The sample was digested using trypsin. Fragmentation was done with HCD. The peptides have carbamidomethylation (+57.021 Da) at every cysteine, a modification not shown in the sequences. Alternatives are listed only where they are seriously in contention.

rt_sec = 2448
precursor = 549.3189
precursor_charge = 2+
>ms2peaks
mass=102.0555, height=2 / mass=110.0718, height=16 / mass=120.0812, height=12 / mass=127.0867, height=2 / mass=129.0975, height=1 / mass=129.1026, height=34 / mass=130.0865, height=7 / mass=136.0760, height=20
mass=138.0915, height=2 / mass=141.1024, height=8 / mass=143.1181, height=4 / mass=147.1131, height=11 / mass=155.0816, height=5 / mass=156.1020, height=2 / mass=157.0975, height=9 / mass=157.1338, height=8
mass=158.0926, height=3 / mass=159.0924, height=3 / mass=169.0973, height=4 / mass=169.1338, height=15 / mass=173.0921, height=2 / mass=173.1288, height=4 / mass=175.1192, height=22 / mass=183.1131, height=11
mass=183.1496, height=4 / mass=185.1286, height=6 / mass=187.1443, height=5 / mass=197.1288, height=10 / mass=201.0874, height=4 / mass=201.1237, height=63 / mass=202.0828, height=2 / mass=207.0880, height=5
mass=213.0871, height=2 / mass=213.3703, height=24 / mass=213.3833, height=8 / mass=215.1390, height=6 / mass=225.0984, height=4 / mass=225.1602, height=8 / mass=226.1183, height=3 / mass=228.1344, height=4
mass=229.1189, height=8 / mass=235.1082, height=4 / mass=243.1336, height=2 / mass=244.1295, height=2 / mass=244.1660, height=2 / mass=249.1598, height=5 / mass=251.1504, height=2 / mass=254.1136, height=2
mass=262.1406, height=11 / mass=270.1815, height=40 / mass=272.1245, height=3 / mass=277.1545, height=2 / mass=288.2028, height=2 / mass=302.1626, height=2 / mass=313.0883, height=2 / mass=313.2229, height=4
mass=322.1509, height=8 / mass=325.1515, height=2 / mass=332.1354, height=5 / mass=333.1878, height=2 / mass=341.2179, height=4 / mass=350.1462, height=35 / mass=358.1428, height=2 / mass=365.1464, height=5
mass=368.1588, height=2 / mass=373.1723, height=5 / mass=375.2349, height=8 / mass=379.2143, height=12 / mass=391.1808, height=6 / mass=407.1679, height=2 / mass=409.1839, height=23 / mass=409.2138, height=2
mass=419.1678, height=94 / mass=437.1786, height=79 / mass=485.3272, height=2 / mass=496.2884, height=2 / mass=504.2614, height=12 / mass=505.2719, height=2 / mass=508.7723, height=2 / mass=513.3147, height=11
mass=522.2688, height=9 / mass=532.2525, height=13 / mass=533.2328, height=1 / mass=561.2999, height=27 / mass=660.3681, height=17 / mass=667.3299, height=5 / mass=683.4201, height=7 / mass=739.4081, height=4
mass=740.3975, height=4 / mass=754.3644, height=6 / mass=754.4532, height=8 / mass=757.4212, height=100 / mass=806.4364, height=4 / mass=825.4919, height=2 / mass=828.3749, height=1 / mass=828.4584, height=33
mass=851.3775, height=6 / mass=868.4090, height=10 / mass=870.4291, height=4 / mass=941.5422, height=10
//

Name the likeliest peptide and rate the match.
GVIAPVGESLR (very high)

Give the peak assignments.
m/z 757.42: y7
m/z 270.18: b3
m/z 129.10: a2
m/z 828.46: y8
m/z 561.30: y5
m/z 175.12: y1
m/z 660.37: y6
m/z 379.21: y7^2+
m/z 941.54: y9
m/z 157.10: b2
m/z 375.23: y3
m/z 373.17: VGES internal
m/z 740.40: y7-NH3
m/z 739.41: y7-H2O
m/z 341.22: b4
m/z 313.22: a4
m/z 158.09: y1-NH3
m/z 102.06: E immonium
m/z 288.20: y2

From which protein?
DnaJ homolog subfamily C member 15 (DNAJC15, Q9Y5T4, Homo sapiens), residues 5 to 15.

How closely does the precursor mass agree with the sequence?
The m/z calculates to 549.3193, so the error is -0.7 ppm.